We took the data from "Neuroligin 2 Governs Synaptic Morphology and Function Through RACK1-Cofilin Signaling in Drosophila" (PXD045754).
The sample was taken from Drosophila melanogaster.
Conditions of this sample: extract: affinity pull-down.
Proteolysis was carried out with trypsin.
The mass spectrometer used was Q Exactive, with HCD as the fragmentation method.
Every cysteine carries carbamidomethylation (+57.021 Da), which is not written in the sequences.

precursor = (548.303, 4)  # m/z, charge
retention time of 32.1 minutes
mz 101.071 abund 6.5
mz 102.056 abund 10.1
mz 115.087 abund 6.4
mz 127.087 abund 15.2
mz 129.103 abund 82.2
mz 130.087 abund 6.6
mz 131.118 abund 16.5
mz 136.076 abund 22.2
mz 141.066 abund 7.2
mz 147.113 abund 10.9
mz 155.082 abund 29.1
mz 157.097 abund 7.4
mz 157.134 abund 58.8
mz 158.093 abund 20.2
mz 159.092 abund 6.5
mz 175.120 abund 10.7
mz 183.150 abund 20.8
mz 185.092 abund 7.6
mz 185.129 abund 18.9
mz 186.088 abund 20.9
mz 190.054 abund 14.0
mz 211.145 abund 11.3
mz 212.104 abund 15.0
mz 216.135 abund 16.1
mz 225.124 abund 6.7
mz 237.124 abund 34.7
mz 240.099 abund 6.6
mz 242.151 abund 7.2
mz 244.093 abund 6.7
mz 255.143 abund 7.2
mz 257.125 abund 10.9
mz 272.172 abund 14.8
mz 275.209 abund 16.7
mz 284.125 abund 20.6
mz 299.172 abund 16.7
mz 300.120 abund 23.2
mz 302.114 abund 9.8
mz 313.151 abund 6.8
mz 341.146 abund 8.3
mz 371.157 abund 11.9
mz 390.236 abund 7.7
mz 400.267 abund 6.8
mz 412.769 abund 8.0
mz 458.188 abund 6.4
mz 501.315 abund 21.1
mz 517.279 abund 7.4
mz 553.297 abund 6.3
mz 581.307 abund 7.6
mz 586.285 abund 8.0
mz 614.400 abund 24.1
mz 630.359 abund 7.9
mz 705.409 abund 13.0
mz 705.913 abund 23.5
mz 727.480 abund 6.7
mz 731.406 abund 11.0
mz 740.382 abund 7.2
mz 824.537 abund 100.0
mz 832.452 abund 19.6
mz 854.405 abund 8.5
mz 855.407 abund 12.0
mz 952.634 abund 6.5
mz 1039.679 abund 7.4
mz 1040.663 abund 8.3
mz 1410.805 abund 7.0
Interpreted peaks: 175.120 y1, 272.172 y2, 400.267 y3, 501.315 y4, 614.400 y5, 727.480 y6, 824.537 y7, 412.769 y7^2+, 952.634 y8, 705.409 y13^2+, 185.129 b2, 299.172 b3, 158.093 y1-NH3, 255.143 y2-NH3, 157.134 a2, 212.104 GPG internal, 257.125 NAA internal, 284.125 PGE internal, 300.120 PSD internal, 341.146 GPGE internal, 371.157 GEPS internal, 458.188 PSDAS internal, 586.285 PSDASK internal, 102.056 immonium E
Ranked matches:
1. AINAAGPGEPSDASKPIITKPR | 0.99
Chemical formula: C95H160N28O31
Theoretical neutral mass: 2189.1804 Da
From protein: Bent, isoform F (bt, D1YSG0)
Location: 4365-4386
Residues the ladder does not order: A1-I2, A4-E9, P10-S14